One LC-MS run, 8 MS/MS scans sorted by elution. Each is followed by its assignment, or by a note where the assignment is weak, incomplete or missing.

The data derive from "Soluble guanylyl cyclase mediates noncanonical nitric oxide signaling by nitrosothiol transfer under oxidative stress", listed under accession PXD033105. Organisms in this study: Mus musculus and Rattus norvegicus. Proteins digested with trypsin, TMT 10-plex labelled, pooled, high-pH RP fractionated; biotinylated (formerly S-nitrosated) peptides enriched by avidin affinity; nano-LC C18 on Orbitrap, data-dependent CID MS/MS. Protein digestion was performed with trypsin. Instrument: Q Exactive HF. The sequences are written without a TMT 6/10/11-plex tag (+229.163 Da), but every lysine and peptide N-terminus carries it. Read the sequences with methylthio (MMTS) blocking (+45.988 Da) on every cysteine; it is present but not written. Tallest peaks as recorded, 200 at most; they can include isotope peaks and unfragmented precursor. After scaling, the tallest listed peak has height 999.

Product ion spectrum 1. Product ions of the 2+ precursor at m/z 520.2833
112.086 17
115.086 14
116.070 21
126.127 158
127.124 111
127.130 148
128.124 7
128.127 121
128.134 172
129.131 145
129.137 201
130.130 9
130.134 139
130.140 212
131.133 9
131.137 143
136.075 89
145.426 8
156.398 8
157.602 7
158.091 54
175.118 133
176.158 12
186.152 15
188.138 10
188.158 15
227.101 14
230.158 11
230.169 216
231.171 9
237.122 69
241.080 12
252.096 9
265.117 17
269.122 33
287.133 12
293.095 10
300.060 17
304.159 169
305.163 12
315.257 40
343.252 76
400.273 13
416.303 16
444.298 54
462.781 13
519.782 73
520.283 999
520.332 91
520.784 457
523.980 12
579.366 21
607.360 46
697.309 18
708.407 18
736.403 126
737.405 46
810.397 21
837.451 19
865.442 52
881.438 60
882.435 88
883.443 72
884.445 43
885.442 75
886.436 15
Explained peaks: no assignments
Interpretation: unknown

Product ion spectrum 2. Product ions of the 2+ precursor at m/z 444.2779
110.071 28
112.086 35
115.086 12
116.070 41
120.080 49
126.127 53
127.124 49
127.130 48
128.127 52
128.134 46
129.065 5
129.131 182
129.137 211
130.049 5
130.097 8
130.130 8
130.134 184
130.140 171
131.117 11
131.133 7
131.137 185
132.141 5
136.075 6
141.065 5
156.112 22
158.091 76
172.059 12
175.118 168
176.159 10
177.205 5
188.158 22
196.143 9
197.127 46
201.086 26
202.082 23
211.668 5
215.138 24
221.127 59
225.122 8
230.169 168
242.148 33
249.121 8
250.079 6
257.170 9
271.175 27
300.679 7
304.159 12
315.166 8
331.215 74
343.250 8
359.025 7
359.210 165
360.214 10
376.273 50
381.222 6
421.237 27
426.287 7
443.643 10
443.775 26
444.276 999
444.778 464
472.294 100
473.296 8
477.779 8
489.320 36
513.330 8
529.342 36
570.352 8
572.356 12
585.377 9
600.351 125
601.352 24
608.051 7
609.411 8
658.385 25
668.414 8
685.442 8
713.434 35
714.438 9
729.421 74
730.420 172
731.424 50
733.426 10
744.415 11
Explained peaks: no assignments
Interpretation: no confident match

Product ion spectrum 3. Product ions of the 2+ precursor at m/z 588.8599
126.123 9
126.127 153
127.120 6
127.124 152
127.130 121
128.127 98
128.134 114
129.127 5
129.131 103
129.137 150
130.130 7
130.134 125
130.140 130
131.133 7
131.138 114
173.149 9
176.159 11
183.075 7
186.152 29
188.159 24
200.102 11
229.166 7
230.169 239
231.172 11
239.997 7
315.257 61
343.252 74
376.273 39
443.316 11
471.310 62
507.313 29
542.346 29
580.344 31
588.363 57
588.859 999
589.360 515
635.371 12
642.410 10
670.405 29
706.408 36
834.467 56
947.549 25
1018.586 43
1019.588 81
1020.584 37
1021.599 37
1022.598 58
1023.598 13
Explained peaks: 376.273: y1 +K | 635.371: y4 +GMA | 706.408: y5 +A | 471.310: b3 +GAL | 542.346: b4 +A | 443.316: a3 | 580.344: parent-NH3^2 | 588.859: parent^2 | 230.169: whole tag | 126.123: reporter ion | 126.127: reporter ion | 127.120: reporter ion | 127.124: reporter ion | 127.130: reporter ion | 128.127: reporter ion | 128.134: reporter ion | 129.127: reporter ion | 129.131: reporter ion | 129.137: reporter ion | 130.130: reporter ion | 130.134: reporter ion | 130.140: reporter ion | 131.133: reporter ion | 131.138: reporter ion | 231.172: whole tag M+1 | 589.360: parent^2 M+1
Interpretation: GALAGMAK
Match confidence: uncertain

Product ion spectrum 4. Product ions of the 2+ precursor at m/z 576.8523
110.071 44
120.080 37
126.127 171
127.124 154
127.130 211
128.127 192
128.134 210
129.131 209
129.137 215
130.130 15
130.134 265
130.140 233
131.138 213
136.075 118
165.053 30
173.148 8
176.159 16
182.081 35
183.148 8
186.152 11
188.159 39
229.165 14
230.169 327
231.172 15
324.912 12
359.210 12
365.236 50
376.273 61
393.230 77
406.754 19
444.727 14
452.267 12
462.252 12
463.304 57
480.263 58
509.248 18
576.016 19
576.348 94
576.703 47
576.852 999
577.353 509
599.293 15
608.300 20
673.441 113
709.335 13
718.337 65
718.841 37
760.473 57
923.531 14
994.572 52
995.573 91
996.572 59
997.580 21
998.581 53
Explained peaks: no assignments
Interpretation: no reliable match

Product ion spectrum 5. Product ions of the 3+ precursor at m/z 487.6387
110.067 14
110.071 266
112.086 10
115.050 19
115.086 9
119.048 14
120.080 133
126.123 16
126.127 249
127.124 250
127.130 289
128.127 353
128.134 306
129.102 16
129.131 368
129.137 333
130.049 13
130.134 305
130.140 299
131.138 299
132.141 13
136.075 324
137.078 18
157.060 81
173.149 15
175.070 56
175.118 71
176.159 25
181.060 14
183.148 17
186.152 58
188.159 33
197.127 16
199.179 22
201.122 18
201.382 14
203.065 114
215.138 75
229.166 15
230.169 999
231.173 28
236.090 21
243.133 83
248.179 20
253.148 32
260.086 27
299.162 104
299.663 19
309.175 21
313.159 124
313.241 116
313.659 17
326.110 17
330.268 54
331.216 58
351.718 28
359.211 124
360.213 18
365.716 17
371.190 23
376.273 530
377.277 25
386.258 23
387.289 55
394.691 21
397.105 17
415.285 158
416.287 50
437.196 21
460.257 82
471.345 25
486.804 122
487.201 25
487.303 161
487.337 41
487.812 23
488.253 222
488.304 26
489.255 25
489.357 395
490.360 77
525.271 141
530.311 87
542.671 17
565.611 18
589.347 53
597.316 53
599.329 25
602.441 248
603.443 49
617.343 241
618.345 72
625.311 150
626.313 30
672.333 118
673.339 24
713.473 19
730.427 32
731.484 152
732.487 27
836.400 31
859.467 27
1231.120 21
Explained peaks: no assignments
Interpretation: unassigned

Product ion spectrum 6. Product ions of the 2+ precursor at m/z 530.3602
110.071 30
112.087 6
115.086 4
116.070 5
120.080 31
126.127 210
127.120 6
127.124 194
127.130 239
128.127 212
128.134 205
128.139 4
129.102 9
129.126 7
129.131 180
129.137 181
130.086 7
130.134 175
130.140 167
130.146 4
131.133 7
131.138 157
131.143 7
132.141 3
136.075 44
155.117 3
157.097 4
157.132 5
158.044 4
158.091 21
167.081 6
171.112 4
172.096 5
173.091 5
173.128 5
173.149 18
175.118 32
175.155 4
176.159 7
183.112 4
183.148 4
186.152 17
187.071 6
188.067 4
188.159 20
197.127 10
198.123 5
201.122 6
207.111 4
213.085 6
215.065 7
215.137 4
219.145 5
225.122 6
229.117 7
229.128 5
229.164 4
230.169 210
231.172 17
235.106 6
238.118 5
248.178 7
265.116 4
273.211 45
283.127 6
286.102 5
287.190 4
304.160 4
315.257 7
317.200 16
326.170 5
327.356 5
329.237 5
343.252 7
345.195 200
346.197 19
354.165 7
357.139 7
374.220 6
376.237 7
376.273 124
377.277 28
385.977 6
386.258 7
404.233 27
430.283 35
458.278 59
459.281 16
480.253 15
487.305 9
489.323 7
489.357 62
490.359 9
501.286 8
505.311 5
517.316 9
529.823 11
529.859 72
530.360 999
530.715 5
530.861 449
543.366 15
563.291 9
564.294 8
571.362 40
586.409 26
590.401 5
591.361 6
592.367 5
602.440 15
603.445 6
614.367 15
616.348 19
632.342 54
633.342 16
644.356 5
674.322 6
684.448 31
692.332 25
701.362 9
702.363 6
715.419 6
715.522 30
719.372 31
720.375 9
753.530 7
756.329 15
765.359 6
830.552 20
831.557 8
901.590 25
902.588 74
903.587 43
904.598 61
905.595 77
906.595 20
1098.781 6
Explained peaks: no assignments
Interpretation: not identified

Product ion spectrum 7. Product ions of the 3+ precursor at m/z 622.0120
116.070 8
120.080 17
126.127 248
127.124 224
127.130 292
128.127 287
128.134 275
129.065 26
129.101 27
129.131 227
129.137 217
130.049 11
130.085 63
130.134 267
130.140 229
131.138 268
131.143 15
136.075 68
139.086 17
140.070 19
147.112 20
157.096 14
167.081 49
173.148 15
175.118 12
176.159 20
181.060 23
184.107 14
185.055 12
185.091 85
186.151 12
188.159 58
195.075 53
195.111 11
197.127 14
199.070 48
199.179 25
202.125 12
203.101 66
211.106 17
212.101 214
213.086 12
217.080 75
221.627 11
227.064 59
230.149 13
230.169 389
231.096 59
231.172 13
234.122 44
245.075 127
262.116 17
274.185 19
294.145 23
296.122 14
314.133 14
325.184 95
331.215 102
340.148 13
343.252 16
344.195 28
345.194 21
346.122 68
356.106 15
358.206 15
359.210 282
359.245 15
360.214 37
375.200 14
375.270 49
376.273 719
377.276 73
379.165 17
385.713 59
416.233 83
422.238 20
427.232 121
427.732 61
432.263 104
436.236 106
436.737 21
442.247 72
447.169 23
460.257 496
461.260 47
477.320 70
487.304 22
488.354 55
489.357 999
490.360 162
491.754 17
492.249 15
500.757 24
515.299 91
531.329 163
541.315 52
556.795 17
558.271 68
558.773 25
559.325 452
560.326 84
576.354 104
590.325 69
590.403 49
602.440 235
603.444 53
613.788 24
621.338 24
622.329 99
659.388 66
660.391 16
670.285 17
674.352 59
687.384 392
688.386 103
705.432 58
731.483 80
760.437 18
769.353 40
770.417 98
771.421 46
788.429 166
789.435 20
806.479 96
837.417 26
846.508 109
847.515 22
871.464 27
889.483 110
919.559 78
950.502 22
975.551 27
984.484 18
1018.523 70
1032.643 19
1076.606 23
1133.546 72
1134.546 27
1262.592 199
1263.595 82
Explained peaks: no assignments
Interpretation: unassigned

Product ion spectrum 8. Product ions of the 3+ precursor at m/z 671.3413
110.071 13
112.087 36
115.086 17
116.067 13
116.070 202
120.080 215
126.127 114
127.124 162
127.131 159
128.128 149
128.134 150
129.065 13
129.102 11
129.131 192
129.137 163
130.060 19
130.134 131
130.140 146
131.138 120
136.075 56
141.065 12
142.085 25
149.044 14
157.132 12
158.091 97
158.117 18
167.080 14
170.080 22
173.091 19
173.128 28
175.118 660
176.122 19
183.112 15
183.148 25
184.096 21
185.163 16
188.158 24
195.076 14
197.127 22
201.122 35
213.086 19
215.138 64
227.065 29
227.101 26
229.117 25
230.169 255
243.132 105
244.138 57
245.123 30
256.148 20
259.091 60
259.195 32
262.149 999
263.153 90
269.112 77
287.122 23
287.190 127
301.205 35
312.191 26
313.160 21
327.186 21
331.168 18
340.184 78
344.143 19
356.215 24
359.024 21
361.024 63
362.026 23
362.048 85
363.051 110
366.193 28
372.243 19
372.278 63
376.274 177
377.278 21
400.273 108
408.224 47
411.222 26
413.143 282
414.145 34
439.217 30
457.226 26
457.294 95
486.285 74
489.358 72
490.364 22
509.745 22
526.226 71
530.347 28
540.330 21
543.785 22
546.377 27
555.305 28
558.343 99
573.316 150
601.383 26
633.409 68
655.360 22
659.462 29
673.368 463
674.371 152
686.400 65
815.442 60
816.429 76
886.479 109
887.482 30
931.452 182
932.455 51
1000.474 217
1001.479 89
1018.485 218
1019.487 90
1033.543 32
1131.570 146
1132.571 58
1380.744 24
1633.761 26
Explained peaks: no assignments
Interpretation: not identified